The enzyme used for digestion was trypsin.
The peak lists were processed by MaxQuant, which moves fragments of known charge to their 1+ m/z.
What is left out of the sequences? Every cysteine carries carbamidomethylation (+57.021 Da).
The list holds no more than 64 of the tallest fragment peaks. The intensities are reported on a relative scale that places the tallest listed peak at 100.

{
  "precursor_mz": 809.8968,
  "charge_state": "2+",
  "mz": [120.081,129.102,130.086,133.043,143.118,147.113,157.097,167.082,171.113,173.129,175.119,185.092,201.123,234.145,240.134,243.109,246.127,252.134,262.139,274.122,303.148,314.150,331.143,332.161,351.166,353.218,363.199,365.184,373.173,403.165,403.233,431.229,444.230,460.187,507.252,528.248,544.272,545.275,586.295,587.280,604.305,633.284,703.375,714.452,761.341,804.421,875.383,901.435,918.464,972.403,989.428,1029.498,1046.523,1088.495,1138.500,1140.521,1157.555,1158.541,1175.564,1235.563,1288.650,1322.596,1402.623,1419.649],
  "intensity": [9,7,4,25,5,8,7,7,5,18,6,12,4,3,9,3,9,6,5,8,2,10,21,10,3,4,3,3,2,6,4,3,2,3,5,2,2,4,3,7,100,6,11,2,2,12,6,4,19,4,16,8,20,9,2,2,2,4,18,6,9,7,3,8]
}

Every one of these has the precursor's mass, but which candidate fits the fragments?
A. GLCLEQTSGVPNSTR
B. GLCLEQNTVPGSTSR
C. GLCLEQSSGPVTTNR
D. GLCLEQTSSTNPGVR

B, which is GLCLEQNTVPGSTSR. Match counts for b and y ions: 9 for A, 13 for B, 9 for C and 8 for D.

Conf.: near certain
Labelled peaks: imm. C(cam) at 133.043, a2 at 143.118, b2 at 171.113, internal TV-CO at 173.129, y1 at 175.119, internal TV at 201.123, internal QN at 243.109, internal LC-CO at 246.127, internal LC at 274.122, a3 at 303.148, b3 at 331.143, y3 at 363.199, internal CLE at 403.165, b4 at 444.230, y5 at 507.252, y6-H2O at 586.295, y6-NH3 at 587.280, y6 at 604.305, y7 at 703.375, y8 at 804.421, y9-NH3 at 901.435, y9 at 918.464, y10-NH3 at 1029.498, y10 at 1046.523, y11-H2O at 1157.555, y11-NH3 at 1158.541, y11 at 1175.564, y12 at 1288.650